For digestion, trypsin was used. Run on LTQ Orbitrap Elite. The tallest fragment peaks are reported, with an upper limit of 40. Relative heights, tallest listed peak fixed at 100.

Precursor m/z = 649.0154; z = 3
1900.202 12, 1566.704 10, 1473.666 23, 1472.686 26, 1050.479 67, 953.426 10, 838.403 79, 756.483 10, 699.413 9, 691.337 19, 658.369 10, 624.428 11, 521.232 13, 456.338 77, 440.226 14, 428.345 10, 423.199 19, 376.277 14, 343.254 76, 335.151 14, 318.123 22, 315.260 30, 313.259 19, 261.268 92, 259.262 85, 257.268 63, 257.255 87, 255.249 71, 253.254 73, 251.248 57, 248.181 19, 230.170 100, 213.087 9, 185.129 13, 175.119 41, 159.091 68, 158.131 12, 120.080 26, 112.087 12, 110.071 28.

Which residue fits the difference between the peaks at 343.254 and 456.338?
The gap comes to 113.084. The residue that fits is leucine or isoleucine (L/I), residue mass 113.084.

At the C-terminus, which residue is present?
R, that is, arginine.

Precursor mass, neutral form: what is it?
(m/z − 1.00728) × 3 = 1944.024 Da.

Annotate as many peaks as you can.
175.119 y1 +R, 335.151 y2 +C(+57.02), 521.232 y3 +W, 691.337 y5 +GI, 838.403 y6 +F, 953.426 y7 +D, 1050.479 y8 +P, 343.254 b1 +(+229.16)-I, 456.338 b2 +I, 624.428 b4 +PA, 318.123 y2-NH3, 1472.686 y12-NH3, 315.260 a1, 428.345 a2, 213.087 int(PD), 440.226 int(PADR), 112.087 immonium R-NH3, 120.080 immonium F, 159.091 immonium W, 230.170 intact tag

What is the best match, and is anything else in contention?
(+229.16)-IIPADRPDFGIWC(+57.02)R (confidence 99%)